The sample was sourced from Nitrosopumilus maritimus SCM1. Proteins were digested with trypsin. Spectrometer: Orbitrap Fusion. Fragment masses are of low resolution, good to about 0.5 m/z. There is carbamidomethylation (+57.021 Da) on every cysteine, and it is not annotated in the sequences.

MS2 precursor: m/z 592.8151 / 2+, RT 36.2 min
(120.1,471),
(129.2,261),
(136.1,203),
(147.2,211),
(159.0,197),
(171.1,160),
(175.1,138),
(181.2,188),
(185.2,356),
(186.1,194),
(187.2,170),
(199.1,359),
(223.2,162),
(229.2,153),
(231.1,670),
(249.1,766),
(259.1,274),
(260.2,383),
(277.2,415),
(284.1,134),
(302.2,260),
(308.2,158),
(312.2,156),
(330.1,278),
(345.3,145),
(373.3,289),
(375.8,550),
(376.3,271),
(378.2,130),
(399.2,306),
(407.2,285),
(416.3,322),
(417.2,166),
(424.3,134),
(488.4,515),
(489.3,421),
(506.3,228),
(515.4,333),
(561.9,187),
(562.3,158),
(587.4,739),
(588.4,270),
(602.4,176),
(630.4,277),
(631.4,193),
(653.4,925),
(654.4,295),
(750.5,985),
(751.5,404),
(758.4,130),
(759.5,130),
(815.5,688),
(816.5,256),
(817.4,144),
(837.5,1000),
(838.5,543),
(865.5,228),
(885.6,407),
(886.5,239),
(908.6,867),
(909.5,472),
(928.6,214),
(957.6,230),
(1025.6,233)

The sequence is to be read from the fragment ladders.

The precursor ion (m/z 592.8151, charge 2+) has a neutral mass of 1183.616 Da.

The y series goes from the C-terminus, and its starting value is water plus a proton (19.018):
y1 147.2: +128.2 = K/Q
y2 260.2: +113.0 = L/I
y3 373.3: +113.1 = L/I
y4 488.4: +115.1 = D
y5 587.4: +99.0 = V
y6 750.5: +163.1 = Y
y7 837.5: +87.0 = S
y8 908.6: +71.1 = A
Last y ion to whole peptide (MH+): 276.0 = possibly E + F, or E + M(+15.99), or L/I + Y

Together the steps give [276.0 Da]ASYVDLL(K/Q), with each open stretch written as its mass. Any L could be I.

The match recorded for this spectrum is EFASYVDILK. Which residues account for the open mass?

The gap of 276.0 is EF, calculated 276.111.
The peptide's calculated mass is 1183.612 Da.

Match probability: 99%
Interpreted peaks: 147.2 (y1), 260.2 (y2), 373.3 (y3), 488.4 (y4), 587.4 (y5), 750.5 (y6), 375.8 (y6 2+), 837.5 (y7), 908.6 (y8), 277.2 (b2), 129.2 (y1-H2O), 259.1 (b2-H2O), 330.1 (b3-H2O), 249.1 (a2), 407.2 (a4), 120.1 (imm(F)), 136.1 (imm(Y)), 588.4 (y5 isotope), 751.5 (y6 isotope), 838.5 (y7 isotope), 909.5 (y8 isotope)